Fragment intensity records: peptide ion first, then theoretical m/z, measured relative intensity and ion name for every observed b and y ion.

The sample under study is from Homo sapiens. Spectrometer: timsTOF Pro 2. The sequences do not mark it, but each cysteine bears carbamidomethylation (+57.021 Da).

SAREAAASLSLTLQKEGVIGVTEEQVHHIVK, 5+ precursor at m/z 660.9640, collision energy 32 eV
    mass_to_charge=246.181 int=464 assignment=y2
    mass_to_charge=329.169 int=464 assignment=b7 2+
    mass_to_charge=359.265 int=364 assignment=y3
    mass_to_charge=372.685 int=594 assignment=b8 2+
    mass_to_charge=430.759 int=311 assignment=y7 2+
    mass_to_charge=472.743 int=922 assignment=b10 2+
    mass_to_charge=496.324 int=270 assignment=y4
    mass_to_charge=515.257 int=264 assignment=b5
    mass_to_charge=559.801 int=535 assignment=y9 2+
    mass_to_charge=579.809 int=646 assignment=b12 2+
    mass_to_charge=586.294 int=793 assignment=b6
    mass_to_charge=610.325 int=370 assignment=y10 2+
    mass_to_charge=633.383 int=482 assignment=y5
    mass_to_charge=657.331 int=840 assignment=b7
    mass_to_charge=659.859 int=417 assignment=y11 2+
    mass_to_charge=688.370 int=505 assignment=y12 2+
    mass_to_charge=732.452 int=517 assignment=y6
    mass_to_charge=744.363 int=999 assignment=b8
    mass_to_charge=744.912 int=470 assignment=y13 2+
    mass_to_charge=828.949 int=694 assignment=b16 2+
    mass_to_charge=857.448 int=329 assignment=b9
    mass_to_charge=857.460 int=235 assignment=b17 2+
    mass_to_charge=860.510 int=300 assignment=y7
    mass_to_charge=887.478 int=758 assignment=y16 2+
    mass_to_charge=906.994 int=323 assignment=b18 2+
    mass_to_charge=944.480 int=311 assignment=b10
    mass_to_charge=951.526 int=329 assignment=y17 2+
    mass_to_charge=963.536 int=458 assignment=b19 2+
    mass_to_charge=989.553 int=229 assignment=y8
    mass_to_charge=1015.555 int=135 assignment=y18 2+
    mass_to_charge=1057.564 int=276 assignment=b11
    mass_to_charge=1072.097 int=735 assignment=y19 2+
    mass_to_charge=1118.595 int=59 assignment=y9
    mass_to_charge=1122.621 int=294 assignment=y20 2+
    mass_to_charge=1158.611 int=200 assignment=b12
    mass_to_charge=1219.643 int=282 assignment=y10
    mass_to_charge=1222.679 int=241 assignment=y22 2+
    mass_to_charge=1271.695 int=317 assignment=b13
    mass_to_charge=1488.817 int=359 assignment=y13

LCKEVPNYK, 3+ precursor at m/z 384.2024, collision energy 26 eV
    mass_to_charge=274.122 int=440 assignment=b2
    mass_to_charge=310.176 int=473 assignment=y2
    mass_to_charge=424.219 int=585 assignment=y3
    mass_to_charge=521.272 int=552 assignment=y4
    mass_to_charge=531.260 int=999 assignment=b4
    mass_to_charge=620.340 int=368 assignment=y5
    mass_to_charge=630.328 int=309 assignment=b5
    mass_to_charge=749.383 int=191 assignment=y6

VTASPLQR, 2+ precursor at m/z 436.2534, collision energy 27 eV
    mass_to_charge=272.160 int=51 assignment=b3
    mass_to_charge=303.178 int=53 assignment=y2
    mass_to_charge=359.193 int=30 assignment=b4
    mass_to_charge=416.262 int=70 assignment=y3
    mass_to_charge=513.314 int=270 assignment=y4
    mass_to_charge=600.346 int=314 assignment=y5
    mass_to_charge=671.383 int=999 assignment=y6
    mass_to_charge=772.431 int=494 assignment=y7

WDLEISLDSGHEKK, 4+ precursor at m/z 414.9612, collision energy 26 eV
    mass_to_charge=302.114 int=738 assignment=b2
    mass_to_charge=404.250 int=711 assignment=y3
    mass_to_charge=415.198 int=477 assignment=b3
    mass_to_charge=457.241 int=810 assignment=y8 2+
    mass_to_charge=500.757 int=675 assignment=y9 2+
    mass_to_charge=541.309 int=783 assignment=y4
    mass_to_charge=544.240 int=900 assignment=b4
    mass_to_charge=598.331 int=522 assignment=y5
    mass_to_charge=685.363 int=639 assignment=y6
    mass_to_charge=800.390 int=999 assignment=y7
    mass_to_charge=1000.506 int=441 assignment=y9

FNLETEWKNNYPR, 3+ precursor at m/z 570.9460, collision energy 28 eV
    mass_to_charge=262.119 int=666 assignment=b2
    mass_to_charge=435.235 int=747 assignment=y3
    mass_to_charge=489.251 int=999 assignment=y7 2+
    mass_to_charge=604.296 int=864 assignment=y9 2+
    mass_to_charge=663.321 int=297 assignment=y5
    mass_to_charge=668.818 int=747 assignment=y10 2+
    mass_to_charge=725.360 int=774 assignment=y11 2+
    mass_to_charge=782.381 int=540 assignment=y12 2+
    mass_to_charge=791.416 int=342 assignment=y6
    mass_to_charge=977.495 int=342 assignment=y7
    mass_to_charge=1106.538 int=378 assignment=y8
    mass_to_charge=1207.585 int=441 assignment=y9
    mass_to_charge=1336.628 int=531 assignment=y10